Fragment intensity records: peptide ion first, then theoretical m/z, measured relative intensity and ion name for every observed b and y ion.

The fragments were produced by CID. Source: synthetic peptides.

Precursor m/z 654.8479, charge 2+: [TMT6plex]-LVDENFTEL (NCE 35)
  261.145   0.17 y2
  343.254   0.17 b1
  362.192   0.25 y3
  442.323   0.17 b2
  509.261   0.17 y4
  557.350   0.17 b3
  623.304   0.42 y5
  686.392   0.08 b4
  800.435   0.25 b5
  867.373   0.08 y7
  947.504   1.00 b6
  1048.551   0.67 b7
  1177.594   0.17 b8

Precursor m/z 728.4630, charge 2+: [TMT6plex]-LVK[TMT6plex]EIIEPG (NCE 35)
  343.254   0.03 b1
  442.323   0.01 b2
  464.815   0.08 b4^2+
  507.805   0.02 y7^2+
  521.357   0.16 b5^2+
  528.303   0.01 y5
  557.339   0.03 y8^2+
  577.899   0.20 b6^2+
  642.421   1.00 b7^2+
  657.345   0.02 y6
  690.947   0.18 b8^2+
  799.581   0.01 b3
  1014.603   0.02 y7
  1041.707   0.02 b5
  1113.672   0.02 y8
  1154.791   0.05 b6
  1283.834   0.04 b7

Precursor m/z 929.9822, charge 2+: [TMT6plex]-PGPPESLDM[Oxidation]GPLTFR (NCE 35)
  322.187   0.02 y2
  384.244   0.11 b2
  423.235   0.02 y3
  481.297   0.01 b3
  633.372   0.02 y5
  690.393   0.06 y6
  707.393   0.17 b5
  738.364   0.03 y13^2+
  766.874   0.02 y14^2+
  794.425   0.05 b6
  837.429   0.41 y7
  907.509   0.11 b7
  952.456   0.02 y8
  1022.536   1.00 b8
  1065.540   0.01 y9
  1152.572   0.07 y10
  1169.571   0.04 b9
  1226.592   0.03 b10
  1378.667   0.02 y12
  1436.729   0.02 b12
  1475.720   0.08 y13
  1532.741   0.02 y14
  1684.845   0.03 b14

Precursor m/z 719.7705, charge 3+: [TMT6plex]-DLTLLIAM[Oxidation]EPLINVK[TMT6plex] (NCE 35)
  345.197   0.01 b1
  376.276   0.51 y1
  456.808   0.59 y6^2+
  458.281   0.03 b2
  475.344   0.24 y2
  521.329   0.07 y7^2+
  559.329   0.17 b3
  589.387   1.00 y3
  594.847   0.11 y8^2+
  630.365   0.21 y9^2+
  672.413   0.21 b4
  686.907   0.06 y10^2+
  702.471   0.30 y4
  743.449   0.01 y11^2+
  785.497   0.92 b5
  815.555   0.04 y5
  898.581   0.90 b6
  912.608   0.73 y6
  969.618   0.30 b7
  1041.651   0.08 y7
  1116.654   0.11 b8
  1188.686   0.04 y8
  1245.696   0.35 b9
  1259.723   0.03 y9

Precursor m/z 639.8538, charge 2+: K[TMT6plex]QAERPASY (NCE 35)
  269.113   0.08 y2
  340.150   0.04 y3
  421.756   1.00 b5^2+
  437.203   0.23 y4
  486.324   0.21 b2
  505.801   0.21 b7^2+
  549.317   0.42 b8^2+
  557.361   0.27 b3
  593.304   0.56 y5
  686.403   0.44 b4
  722.347   0.04 y6
  793.384   0.08 y7
  842.505   0.08 b5
  921.442   0.02 y8

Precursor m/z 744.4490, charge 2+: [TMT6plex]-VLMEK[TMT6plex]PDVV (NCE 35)
  329.239   0.05 b1
  442.323   0.04 b2
  530.335   0.12 b5^2+
  573.363   0.03 b3
  636.375   1.00 b7^2+
  685.910   0.13 b8^2+
  702.406   0.05 b4
  786.492   0.04 y5
  915.535   0.02 y6
  1046.575   0.03 y7
  1059.664   0.02 b5
  1159.659   0.06 y8

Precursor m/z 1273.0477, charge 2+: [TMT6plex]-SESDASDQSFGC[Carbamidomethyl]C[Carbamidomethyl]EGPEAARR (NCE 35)
  446.245   0.02 b2
  473.294   0.02 y4
  533.277   0.02 b3
  648.304   0.41 b4
  699.390   0.03 y6
  705.306   0.01 y12^2+
  719.341   0.12 b5
  756.411   0.15 y7
  806.373   0.04 b6
  812.851   0.13 y14^2+
  870.365   0.03 y15^2+
  885.454   0.01 y8
  921.400   1.00 b7
  949.399   0.32 y17^2+
  1045.484   0.02 y9
  1049.458   0.07 b8
  1050.429   0.27 y19^2+
  1114.950   0.02 y20^2+
  1136.490   0.01 b9
  1185.992   0.24 b20^2+
  1205.515   0.02 y10
  1283.559   0.04 b10
  1340.580   0.03 b11
  1409.605   0.07 y12
  1496.637   0.03 y13
  1500.611   0.08 b12
  1624.695   0.64 y14
  1660.642   0.04 b13
  1789.684   0.27 b14
  1826.755   0.06 y16
  1846.706   0.05 b15
  1897.792   0.20 y17
  1943.759   0.03 b16

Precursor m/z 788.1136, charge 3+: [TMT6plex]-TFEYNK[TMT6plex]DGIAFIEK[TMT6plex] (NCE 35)
  331.218   0.04 b1
  376.276   0.12 y1
  478.286   0.02 b2
  505.318   0.14 y2
  607.329   0.12 b3
  618.402   0.10 y3
  621.350   0.07 b6^2+
  678.864   1.00 b7^2+
  707.374   0.14 b8^2+
  739.953   0.05 y9^2+
  763.916   0.35 b9^2+
  765.471   0.25 y4
  770.392   0.03 b4
  796.974   0.04 y10^2+
  799.435   0.19 b10^2+
  836.508   0.21 y5
  872.969   0.22 b11^2+
  878.506   0.16 y11^2+
  884.435   0.02 b5
  929.511   0.12 b12^2+
  943.027   0.04 y12^2+
  949.592   0.02 y6
  994.032   0.16 b13^2+
  1006.613   0.31 y7
  1016.561   0.11 y13^2+
  1121.640   0.02 y8
  1356.720   0.02 b7

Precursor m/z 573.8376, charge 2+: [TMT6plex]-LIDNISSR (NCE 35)
  175.119   0.18 y1
  231.637   0.04 y4^2+
  262.151   0.08 y2
  343.254   1.00 b1
  349.183   0.12 y3
  402.714   0.05 y7^2+
  456.338   0.86 b2
  462.267   0.11 y4
  571.365   0.04 b3
  576.310   0.13 y5
  685.408   0.61 b4
  691.337   0.41 y6
  798.492   0.63 b5
  804.421   0.80 y7
  885.524   0.36 b6
  972.556   0.29 b7

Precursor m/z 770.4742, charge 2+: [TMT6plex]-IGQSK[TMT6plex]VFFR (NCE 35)
  322.187   0.06 y2
  343.254   0.42 b1
  400.276   0.12 b2
  463.295   0.02 y5^2+
  469.256   0.14 y3
  486.816   0.19 b5^2+
  506.811   0.07 y6^2+
  528.334   0.19 b3
  536.350   0.35 b6^2+
  568.324   0.16 y4
  570.840   0.08 y7^2+
  599.351   0.27 y8^2+
  609.884   0.73 b7^2+
  615.366   0.14 b4
  683.418   0.79 b8^2+
  925.582   0.12 y5
  972.624   0.17 b5
  1012.614   0.25 y6
  1071.693   0.20 b6
  1140.673   0.09 y7
  1197.694   1.00 y8
  1218.761   0.15 b7
  1365.829   0.59 b8

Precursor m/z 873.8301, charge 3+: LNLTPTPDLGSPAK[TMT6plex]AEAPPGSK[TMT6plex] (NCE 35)
  341.218   0.01 b3
  357.721   0.06 y5^2+
  376.276   0.02 y1
  442.266   0.06 b4
  617.382   0.02 y4
  640.366   0.02 b6
  671.908   0.02 y9^2+
  707.427   0.01 y10^2+
  714.435   0.14 y5
  755.953   0.09 y11^2+
  785.472   0.03 y6
  799.469   0.05 y12^2+
  817.969   0.03 b14^2+
  827.980   0.09 y13^2+
  852.446   0.22 b8
  853.488   0.19 b15^2+
  884.522   0.05 y14^2+
  914.514   0.02 y7
  918.009   0.03 b16^2+
  942.036   0.01 y15^2+
  953.528   0.13 b17^2+
  965.530   0.02 b9
  985.552   0.02 y8
  990.562   0.23 y16^2+
  1002.054   0.02 b18^2+
  1041.086   0.04 y17^2+
  1089.612   1.00 y18^2+
  1109.584   0.02 b11
  1122.607   0.01 b21^2+
  1140.136   0.09 y19^2+
  1196.678   0.02 y20^2+

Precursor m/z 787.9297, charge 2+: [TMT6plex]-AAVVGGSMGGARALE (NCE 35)
  261.145   0.01 y2
  301.207   0.34 b1
  372.244   0.62 b2
  471.313   0.87 b3
  488.283   0.05 y4
  559.320   0.02 y5
  570.381   0.54 b4
  616.341   0.07 y6
  622.343   0.60 b12^2+
  627.403   0.19 b5
  657.861   0.39 b13^2+
  673.363   0.15 y7
  684.424   0.13 b6
  714.403   1.00 b14^2+
  771.456   0.19 b7
  804.403   0.10 y8
  891.435   0.10 y9
  902.497   0.12 b8
  948.457   0.22 y10
  959.518   0.12 b9
  1005.478   0.96 y11
  1016.540   0.09 b10
  1087.577   0.11 b11
  1104.547   0.99 y12
  1203.615   0.37 y13
  1274.652   0.37 y14